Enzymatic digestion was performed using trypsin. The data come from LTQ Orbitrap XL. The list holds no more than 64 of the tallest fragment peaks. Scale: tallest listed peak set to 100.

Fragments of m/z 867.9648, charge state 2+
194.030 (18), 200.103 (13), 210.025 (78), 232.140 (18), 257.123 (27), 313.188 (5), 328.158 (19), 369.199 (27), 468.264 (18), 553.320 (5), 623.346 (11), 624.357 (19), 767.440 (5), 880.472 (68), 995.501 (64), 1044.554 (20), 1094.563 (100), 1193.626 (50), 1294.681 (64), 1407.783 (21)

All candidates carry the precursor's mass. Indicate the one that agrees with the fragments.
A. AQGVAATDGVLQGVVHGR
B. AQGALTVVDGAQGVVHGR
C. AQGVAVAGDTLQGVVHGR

Pick B, AQGALTVVDGAQGVVHGR.

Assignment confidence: 99%
Ions assigned: 1094.563: y11, 880.472: y9, 1294.681: y13, 995.501: y10, 1193.626: y12, 257.123: b3, 369.199: y3, 1407.783: y14, 328.158: b4, 624.357: y6, 232.140: y2, 468.264: y4, 200.103: b2, 623.346: b7-H2O